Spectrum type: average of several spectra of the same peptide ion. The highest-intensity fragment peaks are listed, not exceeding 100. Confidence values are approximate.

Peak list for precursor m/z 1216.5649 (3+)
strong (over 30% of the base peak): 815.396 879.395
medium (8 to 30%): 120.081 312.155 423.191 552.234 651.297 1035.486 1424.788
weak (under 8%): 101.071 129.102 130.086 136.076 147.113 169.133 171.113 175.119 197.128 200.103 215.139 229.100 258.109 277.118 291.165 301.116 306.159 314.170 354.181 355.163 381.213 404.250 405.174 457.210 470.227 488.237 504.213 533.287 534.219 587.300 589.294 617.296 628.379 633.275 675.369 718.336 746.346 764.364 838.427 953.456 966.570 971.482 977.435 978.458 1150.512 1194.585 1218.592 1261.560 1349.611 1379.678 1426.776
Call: ITEC[Carbamidomethyl]LFSGSLSALSEADFEQLAQDGVPMVEM[Oxidation]EK (90%)
Mods: carbamidomethylation on C4 and oxidation on M31
Organism: Escherichia coli
Residues whose order the peaks leave open: I1-T2, E3-C4, S7-L13, S14-L21, A22-Q23, P27-M28, M31-E32
Explained peaks: 101.071: imm(Q); 120.081: imm(F); 129.102: y1-H2O; 130.086: y1-NH3; 147.113: y1; 197.128: b2-H2O; 200.103: internal AQ; 215.139: b2; 229.100: internal PM; 258.109: internal EQ; 277.118: internal FE; 301.116: internal QDG; 405.174: y3-H2O; 423.191: y3; 457.210: internal PMVE; 488.237: y4-CH4SO; 504.213: b4; 534.219: y4-H2O; 552.234: y4; 587.300: y5-CH4SO; 589.294: a5; 617.296: b5; 651.297: y5; 718.336: y6-CH4SO; 764.364: b6; 815.396: y7-CH4SO; 879.395: y7; 971.482: y9-CH4SO; 977.435: b9-H2O; 978.458: y8; 1035.486: y9; 1150.512: y10; 1349.611: y12; 1379.678: b13

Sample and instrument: Sample origin: Escherichia coli. Fragmentation type: HCD.